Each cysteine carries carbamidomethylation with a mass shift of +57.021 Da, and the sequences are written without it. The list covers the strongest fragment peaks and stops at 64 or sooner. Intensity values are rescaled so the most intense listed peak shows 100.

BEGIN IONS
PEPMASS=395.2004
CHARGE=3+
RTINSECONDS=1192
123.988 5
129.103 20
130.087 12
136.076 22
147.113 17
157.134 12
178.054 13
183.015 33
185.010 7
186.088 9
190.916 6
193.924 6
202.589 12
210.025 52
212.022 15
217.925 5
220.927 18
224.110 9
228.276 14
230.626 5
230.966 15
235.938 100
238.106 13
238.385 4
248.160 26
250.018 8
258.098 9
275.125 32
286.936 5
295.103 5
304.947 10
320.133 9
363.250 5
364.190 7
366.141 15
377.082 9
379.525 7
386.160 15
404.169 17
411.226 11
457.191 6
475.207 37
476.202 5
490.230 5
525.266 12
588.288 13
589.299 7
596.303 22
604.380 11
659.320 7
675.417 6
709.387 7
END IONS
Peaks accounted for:
- 147.113: y1
- 248.160: y2
- 411.226: y3
- 525.266: y4
- 596.303: y5
- 709.387: y6
- 275.125: b2
- 404.169: b3
- 202.589: b3 2+
- 475.207: b4
- 238.106: b4 2+
- 588.288: b5
- 659.320: b6
- 129.103: y1-H2O
- 130.087: y1-NH3
- 386.160: b3-H2O
- 457.191: b4-H2O
- 136.076: imm Y
Proposed peptides:
1) HHEALANYTK - confident, 99%
Modifications: none; Elemental formula: C52H78N16O16; Share of listed intensity explained: 40%

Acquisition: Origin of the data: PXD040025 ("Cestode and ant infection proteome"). The analysed material came from Temnothorax nylanderi. The study asks how the cestode Anomotaenia brevis changes its ant intermediate host Temnothorax nylanderi, which lives longer and changes behaviour and colour when infected. Haemolymph proteomes of infected ants and uninfected ants were compared to find parasite-secreted proteins and shifts in host proteins. Proteins were proteolysed with trypsin. Which instrument and fragmentation? Q Exactive HF and HCD.